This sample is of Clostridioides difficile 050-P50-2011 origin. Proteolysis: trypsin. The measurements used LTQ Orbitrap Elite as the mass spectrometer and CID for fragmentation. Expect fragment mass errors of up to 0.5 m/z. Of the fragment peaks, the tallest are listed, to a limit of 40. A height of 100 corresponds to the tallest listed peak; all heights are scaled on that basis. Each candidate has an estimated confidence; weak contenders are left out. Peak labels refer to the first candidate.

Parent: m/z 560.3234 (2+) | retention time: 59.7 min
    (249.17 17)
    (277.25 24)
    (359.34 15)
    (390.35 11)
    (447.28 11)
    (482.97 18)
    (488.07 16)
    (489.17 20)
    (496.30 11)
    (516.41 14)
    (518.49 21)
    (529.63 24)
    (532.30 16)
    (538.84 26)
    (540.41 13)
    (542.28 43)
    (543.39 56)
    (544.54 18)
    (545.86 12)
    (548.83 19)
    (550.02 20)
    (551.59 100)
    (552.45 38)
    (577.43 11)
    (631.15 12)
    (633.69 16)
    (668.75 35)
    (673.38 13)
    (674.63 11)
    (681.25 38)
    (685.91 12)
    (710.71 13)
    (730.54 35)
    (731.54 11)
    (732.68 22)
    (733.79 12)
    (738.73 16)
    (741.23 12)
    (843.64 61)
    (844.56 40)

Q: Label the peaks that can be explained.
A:
673.38: y6
730.54: y7
843.64: y8
277.25: b2
390.35: b3
447.28: b4
518.49: b5
551.59: parent-18(2+)
731.54: y7 13C
844.56: y8 13C

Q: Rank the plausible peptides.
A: {"IYIGALDINK": "99%"}